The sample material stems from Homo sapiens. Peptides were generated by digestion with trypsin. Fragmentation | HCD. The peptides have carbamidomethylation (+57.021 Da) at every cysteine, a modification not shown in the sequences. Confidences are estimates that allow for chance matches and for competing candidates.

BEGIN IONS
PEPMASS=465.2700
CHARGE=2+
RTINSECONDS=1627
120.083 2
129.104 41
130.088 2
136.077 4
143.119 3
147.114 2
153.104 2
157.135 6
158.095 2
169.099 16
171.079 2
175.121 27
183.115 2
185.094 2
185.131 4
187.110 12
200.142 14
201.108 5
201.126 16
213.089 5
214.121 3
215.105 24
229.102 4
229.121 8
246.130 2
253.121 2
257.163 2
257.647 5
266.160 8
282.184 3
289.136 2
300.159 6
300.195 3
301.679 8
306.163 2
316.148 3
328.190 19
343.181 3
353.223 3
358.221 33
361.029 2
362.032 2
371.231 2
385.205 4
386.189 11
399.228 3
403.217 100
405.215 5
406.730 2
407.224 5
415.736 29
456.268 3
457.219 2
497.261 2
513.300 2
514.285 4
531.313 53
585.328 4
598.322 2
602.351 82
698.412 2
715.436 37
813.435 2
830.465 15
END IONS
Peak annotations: {"internal LA-CO": 157.135, "y1-NH3": 158.095, "y1": 175.121, "internal LA": 185.131, "a2": 187.110, "internal AK": 200.142, "internal PM-CO": 201.108, "internal N[Deamidated]L-CO": 201.126, "b2": 215.105, "internal PM": 229.102, "internal N[Deamidated]L": 229.121, "y4-NH3++": 257.647, "y4++": 266.160, "y2-NH3": 289.136, "internal N[Deamidated]LA": 300.159, "a3": 300.195, "y5++": 301.679, "y2": 306.163, "b3": 328.190, "y6++": 358.221, "a4": 371.231, "y3-H2O": 385.205, "y3-NH3": 386.189, "b4": 399.228, "y3": 403.217, "y7-NH3++": 407.224, "y7++": 415.736, "prec-H2O++": 456.268, "y4-H2O": 513.300, "y4-NH3": 514.285, "y4": 531.313, "y5-NH3": 585.328, "y5": 602.351, "y6-NH3": 698.412, "y6": 715.436, "y7-NH3": 813.435, "y7": 830.465}
Match: VN[Deamidated]LAKPMR (99%)
Bonds covered: 7 of 7 | Source protein: Peptidyl-prolyl cis-trans isomerase E (PPIE, Q9UNP9) | Position in protein: 79-86 | Organism: Homo sapiens | Neutral mass: 928.525 Da | Residues whose order the peaks leave open: none